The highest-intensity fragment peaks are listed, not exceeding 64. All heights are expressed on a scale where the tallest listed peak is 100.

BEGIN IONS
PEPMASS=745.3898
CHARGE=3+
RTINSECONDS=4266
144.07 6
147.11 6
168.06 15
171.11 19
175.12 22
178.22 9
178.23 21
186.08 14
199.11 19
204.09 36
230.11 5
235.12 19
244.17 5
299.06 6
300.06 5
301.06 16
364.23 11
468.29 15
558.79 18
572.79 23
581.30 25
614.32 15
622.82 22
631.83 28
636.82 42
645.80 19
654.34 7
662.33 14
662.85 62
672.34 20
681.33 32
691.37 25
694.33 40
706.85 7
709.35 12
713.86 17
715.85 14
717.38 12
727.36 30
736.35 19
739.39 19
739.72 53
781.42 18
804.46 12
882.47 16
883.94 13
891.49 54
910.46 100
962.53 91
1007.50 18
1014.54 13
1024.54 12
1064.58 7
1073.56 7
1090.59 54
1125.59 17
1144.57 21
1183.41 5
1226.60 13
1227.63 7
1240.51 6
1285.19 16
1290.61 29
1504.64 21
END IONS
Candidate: RTPLPSEEPHQASLSSTLQR (confident, 99%)
Mods: none | Formula: C94H156N30O33 | Precursor mass error: +1.1 ppm | Explained intensity: 56% | Cleavages seen: 10 of 19 | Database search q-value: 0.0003 | Taxon: Mus musculus | Neutral mass: 2233.148 Da | Order not shown by the fragments: R1-L4, P5-E7, S15-Q19
Interpreted peaks:
  175.12 y1
  691.37 y6
  804.46 y7
  891.49 y8
  962.53 y9
  1090.59 y10
  1227.63 y11
  614.32 y11^2
  662.85 y12^2
  883.94 y16^2
  468.29 b4
  781.42 b7
  910.46 b8
  1144.57 b10
  572.79 b10^2
  636.82 b11^2
  672.34 b12^2
  715.85 b13^2
  1073.56 y10-17
  654.34 y12-17^2
  706.85 b13-18^2
  882.47 a8
  739.39 parent-18^3
  739.72 parent-17^3
  171.11 int(TP-28)
  199.11 int(TP)
  235.12 int(PH)

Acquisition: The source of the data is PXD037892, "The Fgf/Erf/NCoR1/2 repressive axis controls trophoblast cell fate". Source species: Mus musculus. Protease: trypsin. Ion dissociation was performed by HCD.